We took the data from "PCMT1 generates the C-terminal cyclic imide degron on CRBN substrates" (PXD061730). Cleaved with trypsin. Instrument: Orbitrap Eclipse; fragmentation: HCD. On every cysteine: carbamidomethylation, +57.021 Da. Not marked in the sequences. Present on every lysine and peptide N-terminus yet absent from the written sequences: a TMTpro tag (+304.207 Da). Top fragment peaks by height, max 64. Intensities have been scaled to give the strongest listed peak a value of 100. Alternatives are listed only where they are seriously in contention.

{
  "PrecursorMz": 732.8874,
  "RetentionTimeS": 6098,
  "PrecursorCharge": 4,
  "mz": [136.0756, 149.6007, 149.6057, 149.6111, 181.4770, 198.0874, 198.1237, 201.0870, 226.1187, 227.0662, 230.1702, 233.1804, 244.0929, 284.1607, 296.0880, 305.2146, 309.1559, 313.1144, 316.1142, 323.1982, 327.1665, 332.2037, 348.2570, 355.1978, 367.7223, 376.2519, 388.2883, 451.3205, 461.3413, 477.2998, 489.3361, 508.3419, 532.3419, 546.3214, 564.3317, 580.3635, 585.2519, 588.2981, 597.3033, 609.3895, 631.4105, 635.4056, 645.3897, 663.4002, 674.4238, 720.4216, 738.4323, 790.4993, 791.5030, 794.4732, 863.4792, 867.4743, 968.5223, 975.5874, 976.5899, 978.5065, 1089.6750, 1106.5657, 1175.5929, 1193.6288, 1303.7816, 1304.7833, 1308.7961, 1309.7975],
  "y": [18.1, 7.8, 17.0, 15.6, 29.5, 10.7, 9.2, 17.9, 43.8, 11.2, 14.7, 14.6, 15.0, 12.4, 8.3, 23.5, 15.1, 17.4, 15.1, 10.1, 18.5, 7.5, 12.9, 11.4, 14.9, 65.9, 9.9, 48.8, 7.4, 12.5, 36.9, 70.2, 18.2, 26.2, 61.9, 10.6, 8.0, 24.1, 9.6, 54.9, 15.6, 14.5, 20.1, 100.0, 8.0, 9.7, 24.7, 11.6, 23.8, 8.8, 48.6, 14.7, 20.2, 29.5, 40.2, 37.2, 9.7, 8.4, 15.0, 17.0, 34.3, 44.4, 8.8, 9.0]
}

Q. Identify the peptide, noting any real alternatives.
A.
1) ATSVAEDQSVASLTAPQTEETGK, probability 99%

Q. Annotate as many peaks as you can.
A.
- int PQ-CO, 198.1237
- int AE, 201.0870
- int PQ, 226.1187
- int DQ, 244.0929
- tag ion, 305.2146
- int PQT-H2O, 309.1559
- int AED, 316.1142
- int PQT, 327.1665
- a1+, 348.2570
- b1+, 376.2519
- y1+, 451.3205
- b2+, 477.2998
- y2+, 508.3419
- b3-H2O+, 546.3214
- b3+, 564.3317
- int PQTEE, 585.2519
- y3+, 609.3895
- a4+, 635.4056
- b4-H2O+, 645.3897
- b4+, 663.4002
- y4-H2O+, 720.4216
- y4+, 738.4323
- b6+, 863.4792
- y5+, 867.4743
- y6+, 968.5223
- b7+, 978.5065
- b8+, 1106.5657
- b9-H2O+, 1175.5929
- y8+, 1193.6288

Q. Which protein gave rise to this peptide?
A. Microtubule-associated protein 1A (MAP1A, P78559, Homo sapiens), residues 842 to 864; it is shared, with other genes numbering 1.

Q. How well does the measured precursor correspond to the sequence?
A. We calculate m/z 732.8878, so the error is -0.5 ppm.

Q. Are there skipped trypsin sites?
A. None present.

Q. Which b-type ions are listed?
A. b1, b2, b3, b4, b6, b7 and b8.